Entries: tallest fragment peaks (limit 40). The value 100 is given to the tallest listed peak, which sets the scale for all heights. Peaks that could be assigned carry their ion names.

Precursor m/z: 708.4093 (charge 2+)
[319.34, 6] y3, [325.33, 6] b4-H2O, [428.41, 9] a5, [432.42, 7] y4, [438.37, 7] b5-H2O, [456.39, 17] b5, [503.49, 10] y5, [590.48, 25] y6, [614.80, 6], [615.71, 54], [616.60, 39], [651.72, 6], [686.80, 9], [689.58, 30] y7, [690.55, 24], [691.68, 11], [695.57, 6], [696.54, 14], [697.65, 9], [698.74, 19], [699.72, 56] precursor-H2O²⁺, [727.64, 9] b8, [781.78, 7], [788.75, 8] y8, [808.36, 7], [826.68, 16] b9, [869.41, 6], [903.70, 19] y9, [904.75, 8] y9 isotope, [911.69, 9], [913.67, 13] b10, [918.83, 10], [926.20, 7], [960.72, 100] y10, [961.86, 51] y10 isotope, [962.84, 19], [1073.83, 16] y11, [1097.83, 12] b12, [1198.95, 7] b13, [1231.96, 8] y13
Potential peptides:
#1 ALSALGDVVSALTAK, 99%
Mods: none; Elemental formula: C62H110N16O21; Theoretical neutral mass: 1414.8031 Da; Explained intensity: 63%; Bond coverage: 11 of 14; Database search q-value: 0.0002; Residues whose order the peaks leave open: A1-L2, S3-A4, A14-K15

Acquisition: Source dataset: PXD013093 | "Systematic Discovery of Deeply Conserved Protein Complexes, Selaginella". Source species: Selaginella moellendorffii. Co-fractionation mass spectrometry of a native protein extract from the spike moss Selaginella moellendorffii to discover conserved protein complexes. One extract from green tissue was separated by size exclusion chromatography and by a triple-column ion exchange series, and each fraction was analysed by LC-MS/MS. Conditions of this sample: run type: fraction series; material: green tissue; extract: native protein extract, size exclusion chromatography; fraction: SEC fraction 04. Digestion of the proteins employed trypsin. Instrument used: Orbitrap Fusion Lumos. Fragment masses are of low resolution, good to about 0.5 m/z.